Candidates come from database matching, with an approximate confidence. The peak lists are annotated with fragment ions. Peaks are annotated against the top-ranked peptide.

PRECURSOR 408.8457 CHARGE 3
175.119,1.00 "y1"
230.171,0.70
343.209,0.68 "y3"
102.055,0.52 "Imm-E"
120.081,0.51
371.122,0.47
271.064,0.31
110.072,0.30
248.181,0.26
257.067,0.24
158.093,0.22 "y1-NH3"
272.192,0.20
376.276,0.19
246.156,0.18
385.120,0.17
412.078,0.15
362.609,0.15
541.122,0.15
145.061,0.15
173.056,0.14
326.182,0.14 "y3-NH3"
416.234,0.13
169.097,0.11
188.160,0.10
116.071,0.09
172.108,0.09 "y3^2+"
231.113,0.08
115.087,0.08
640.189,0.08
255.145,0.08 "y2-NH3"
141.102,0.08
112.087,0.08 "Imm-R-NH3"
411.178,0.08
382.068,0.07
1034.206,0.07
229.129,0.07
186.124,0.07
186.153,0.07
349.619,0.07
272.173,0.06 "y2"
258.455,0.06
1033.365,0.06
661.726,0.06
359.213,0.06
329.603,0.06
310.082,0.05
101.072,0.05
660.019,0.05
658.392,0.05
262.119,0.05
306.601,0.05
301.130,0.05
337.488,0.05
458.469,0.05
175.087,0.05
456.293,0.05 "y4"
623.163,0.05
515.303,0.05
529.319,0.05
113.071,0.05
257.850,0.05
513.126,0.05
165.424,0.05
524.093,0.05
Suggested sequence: [+42.0106]-M[+15.9949]ESM[+15.9949]SELAPR
ID confidence: 0.99
Theoretical neutral mass: 1223.5162 Da | Bonds covered: 4 of 9 | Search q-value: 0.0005 | Source protein: Protein canopy homolog 3 (Cnpy3, Q9DAU1) | Protein positions: 1-10 | Protein's organism: Mus musculus

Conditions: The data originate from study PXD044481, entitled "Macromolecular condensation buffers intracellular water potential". Species sampled: Mus musculus. The sample: material: primary lung fibroblasts; tmt channels: control, hypoosmotic, hyperosmotic, low temperature, high temperature (duplicates) mixed in one run. For digestion, trypsin was used. Fragment spectra were generated by HCD and measured on Q Exactive.